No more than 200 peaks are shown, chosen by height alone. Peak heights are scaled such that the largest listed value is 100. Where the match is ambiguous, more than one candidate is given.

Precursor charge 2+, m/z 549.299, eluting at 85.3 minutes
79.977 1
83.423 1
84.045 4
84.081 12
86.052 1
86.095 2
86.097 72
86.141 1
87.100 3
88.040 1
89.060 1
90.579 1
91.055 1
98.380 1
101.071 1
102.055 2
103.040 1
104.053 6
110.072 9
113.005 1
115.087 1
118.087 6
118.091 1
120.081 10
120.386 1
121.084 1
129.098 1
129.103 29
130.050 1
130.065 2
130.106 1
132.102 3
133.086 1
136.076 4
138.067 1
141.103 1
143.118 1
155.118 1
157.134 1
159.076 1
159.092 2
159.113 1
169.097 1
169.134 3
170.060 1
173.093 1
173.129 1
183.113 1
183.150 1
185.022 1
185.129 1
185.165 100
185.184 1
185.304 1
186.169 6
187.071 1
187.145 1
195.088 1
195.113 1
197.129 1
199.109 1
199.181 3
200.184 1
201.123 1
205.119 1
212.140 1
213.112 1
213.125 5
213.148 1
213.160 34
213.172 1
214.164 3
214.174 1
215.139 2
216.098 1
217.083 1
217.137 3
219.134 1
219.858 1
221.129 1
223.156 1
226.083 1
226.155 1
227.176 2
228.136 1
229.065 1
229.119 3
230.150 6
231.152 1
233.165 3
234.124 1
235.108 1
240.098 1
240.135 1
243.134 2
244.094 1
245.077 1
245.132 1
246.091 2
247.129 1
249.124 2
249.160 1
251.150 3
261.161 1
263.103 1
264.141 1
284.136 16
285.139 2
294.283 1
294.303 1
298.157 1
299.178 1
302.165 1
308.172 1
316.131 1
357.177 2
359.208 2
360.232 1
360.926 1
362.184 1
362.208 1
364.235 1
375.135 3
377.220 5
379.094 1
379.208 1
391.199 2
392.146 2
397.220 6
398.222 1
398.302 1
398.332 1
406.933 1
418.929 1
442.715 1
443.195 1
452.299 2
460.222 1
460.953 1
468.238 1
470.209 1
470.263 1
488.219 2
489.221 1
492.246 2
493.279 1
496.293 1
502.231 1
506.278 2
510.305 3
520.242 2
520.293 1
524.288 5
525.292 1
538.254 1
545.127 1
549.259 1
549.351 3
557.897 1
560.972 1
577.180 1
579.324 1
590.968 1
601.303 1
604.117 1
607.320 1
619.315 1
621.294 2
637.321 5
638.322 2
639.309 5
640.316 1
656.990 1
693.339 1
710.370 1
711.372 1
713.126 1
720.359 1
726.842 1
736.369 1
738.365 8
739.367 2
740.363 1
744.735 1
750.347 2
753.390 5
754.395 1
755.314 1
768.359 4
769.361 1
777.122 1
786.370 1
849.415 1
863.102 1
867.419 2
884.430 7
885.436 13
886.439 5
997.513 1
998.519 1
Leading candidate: VIFTKFDEV
Conf.: 95%
Alternatives: none
Modifications: none
Calculated monoisotopic mass: 1096.5805 Da
Intensity explained: 59%
Backbone bonds with an ion: 6 of 8
Protein match: CLIP-associating protein 1 (CLASP1, Q7Z460)
Location: 218-226
Neutral mass: 1096.583 Da
Marked peaks:
  118.09 y1
  247.13 y2
  637.32 y5
  738.37 y6
  885.44 y7
  998.52 y8
  213.16 b2
  360.23 b3
  229.12 y2-H2O
  619.32 y5-H2O
  720.36 y6-H2O
  867.42 y7-H2O
  185.17 a2
  212.14 internal-TK-H2O
  217.08 internal-DE-CO
  221.13 internal-FT-CO
  230.15 internal-TK
  233.17 internal-IF-CO
  235.11 internal-FD-CO
  245.08 internal-DE
  249.12 internal-FT
  261.16 internal-IF
  263.10 internal-FD
  359.21 internal-FTK-H2O
  362.21 internal-IFT
  377.22 internal-FTK
  391.20 internal-KFD
  392.15 internal-FDE
  492.25 internal-TKFD
  520.24 internal-KFDE
  524.29 internal-FTKF
  84.05 imm(E-H2O)
  84.08 imm(K-NH3)
  86.10 imm(L/I)
  88.04 imm(D)
  102.06 imm(E)
  120.08 imm(F)
  87.10 imm(L/I) isotope
  121.08 imm(F) isotope
  186.17 a2 isotope
  214.16 b2 isotope
  231.15 internal-TK isotope
  525.29 internal-FTKF isotope
  638.32 y5 isotope
  739.37 y6 isotope
  886.44 y7 isotope

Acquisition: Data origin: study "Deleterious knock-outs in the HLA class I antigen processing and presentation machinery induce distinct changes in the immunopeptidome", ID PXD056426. Sample species: Homo sapiens. Experimental condition: strain: HAP1; material: cultured cells; extract: HLA class I immunopeptides (W6/32 immunoprecipitation). These peptides were analyzed without prior protease digestion. How were the spectra acquired? On Q Exactive HF, using HCD.